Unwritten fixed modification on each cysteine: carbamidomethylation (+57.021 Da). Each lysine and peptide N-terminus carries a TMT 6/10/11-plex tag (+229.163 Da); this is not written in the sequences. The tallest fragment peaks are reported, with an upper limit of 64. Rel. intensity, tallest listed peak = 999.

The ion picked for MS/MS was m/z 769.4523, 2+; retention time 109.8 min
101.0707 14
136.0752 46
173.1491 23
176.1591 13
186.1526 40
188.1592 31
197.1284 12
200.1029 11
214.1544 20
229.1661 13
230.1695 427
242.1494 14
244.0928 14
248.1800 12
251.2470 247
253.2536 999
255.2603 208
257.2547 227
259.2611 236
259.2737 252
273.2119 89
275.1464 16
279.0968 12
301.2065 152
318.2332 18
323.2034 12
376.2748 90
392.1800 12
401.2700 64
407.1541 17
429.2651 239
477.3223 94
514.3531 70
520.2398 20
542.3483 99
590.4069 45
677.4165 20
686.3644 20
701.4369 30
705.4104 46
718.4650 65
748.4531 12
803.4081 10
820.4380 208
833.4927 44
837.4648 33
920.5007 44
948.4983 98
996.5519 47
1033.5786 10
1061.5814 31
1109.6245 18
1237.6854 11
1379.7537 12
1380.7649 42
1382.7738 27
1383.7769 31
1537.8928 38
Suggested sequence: AQLYDQITK
ID confidence: secure, 99%
PTMs: only the fixed ones
Matched intensity: 45%
Order not fixed by the main ion series: none
Peak identities: {"y1": 376.2748, "y2": 477.3223, "y3": 590.4069, "y4": 718.4650, "y5": 833.4927, "y6": 996.5519, "y8": 1237.6854, "b1": 301.2065, "b2": 429.2651, "b3": 542.3483, "b4": 705.4104, "b5": 820.4380, "b6": 948.4983, "b7": 1061.5814, "y4-NH3": 701.4369, "b5-NH3": 803.4081, "a1": 273.2119, "a2": 401.2700, "a3": 514.3531, "a4": 677.4165, "a6": 920.5007, "a7": 1033.5786, "parent": 1537.8928, "int(LYD)": 392.1800, "int(YDQ)": 407.1541, "int(QLYD)": 520.2398, "immonium Q": 101.0707, "immonium Y": 136.0752, "whole tag": 230.1695}

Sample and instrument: Material from Mytilus galloprovincialis was analysed. Recorded for this sample: material: oocytes; multiplexed conditions: seawater control, DMSO 1.5 M, ethylene glycol 1.5 M, each cryoprotectant with flash freezing or monitored slow freezing; fraction: 5. For digestion, trypsin was used. Measured on LTQ Orbitrap Elite.